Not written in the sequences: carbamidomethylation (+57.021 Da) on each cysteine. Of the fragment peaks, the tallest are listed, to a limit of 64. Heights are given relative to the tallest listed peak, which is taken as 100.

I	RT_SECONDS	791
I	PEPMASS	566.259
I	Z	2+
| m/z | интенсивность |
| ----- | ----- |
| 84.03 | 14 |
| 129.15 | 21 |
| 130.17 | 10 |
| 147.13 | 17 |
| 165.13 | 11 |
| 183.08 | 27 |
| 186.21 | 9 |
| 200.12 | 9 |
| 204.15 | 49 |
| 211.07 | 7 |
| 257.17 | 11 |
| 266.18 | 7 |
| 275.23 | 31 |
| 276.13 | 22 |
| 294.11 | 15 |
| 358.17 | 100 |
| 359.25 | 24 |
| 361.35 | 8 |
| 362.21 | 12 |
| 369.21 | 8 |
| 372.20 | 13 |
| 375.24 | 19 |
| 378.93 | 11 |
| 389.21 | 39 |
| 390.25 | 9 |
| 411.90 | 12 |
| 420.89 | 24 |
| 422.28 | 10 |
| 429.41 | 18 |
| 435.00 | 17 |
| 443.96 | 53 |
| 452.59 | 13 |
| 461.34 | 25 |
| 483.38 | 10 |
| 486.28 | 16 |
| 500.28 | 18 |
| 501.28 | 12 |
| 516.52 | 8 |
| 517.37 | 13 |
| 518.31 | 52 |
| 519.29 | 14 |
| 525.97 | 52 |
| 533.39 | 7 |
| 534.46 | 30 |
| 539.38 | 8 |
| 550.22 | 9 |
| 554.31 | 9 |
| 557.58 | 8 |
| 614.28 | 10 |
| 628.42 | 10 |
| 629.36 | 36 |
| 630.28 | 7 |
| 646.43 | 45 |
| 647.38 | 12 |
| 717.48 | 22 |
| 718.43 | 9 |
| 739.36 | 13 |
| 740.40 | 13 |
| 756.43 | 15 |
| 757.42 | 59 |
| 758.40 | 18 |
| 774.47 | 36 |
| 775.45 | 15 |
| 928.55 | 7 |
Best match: (-17.03)-QVM(+15.99)QQENAGK
Confidence in the match: very strong, 99%
Mods: cyclisation to pyroglutamate on the N-terminus and oxidation on M3
Calculated monoisotopic mass: 1130.5026 Da
Matched intensity: 59%
Cleavages seen: 8 of 9
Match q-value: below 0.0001
Taxon: Toxoplasma gondii
Order not shown by the fragments: Q1-V2
Matched peaks: b3 at 358.17 | y7-NH3 at 757.42 | y5 at 518.31 | y2 at 204.15 | y6 at 646.43 | y4 at 389.21 | y7 at 774.47 | y6-NH3 at 629.36 | y3 at 275.23 | a2 at 183.08 | y8^2 at 461.34 | b3 M+1 at 359.25 | y1-H2O at 129.15 | y7-NH3 M+1 at 758.40 | y5-H2O at 500.28 | y1 at 147.13 | b4 at 486.28 | y7-H2O at 756.43 | y7 M+1 at 775.45 | a1 at 84.03 | y5 M+1 at 519.29 | y4-NH3 at 372.20 | y6 M+1 at 647.38 | y3-H2O at 257.17 | b5 at 614.28 | y4 M+1 at 390.25 | p-H2O^2 at 557.58 | b8 at 928.55 | b2 at 211.07 | y6-NH3 M+1 at 630.28

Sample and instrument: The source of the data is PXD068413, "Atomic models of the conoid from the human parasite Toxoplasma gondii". The origin of the sample is Toxoplasma gondii. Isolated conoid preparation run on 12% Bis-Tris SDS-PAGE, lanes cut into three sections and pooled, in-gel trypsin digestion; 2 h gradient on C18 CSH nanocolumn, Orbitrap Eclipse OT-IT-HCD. Digestion enzyme: trypsin. The mass spectrometer used for acquisition was Orbitrap Eclipse. The fragment scans are low resolution (about ±0.5 m/z).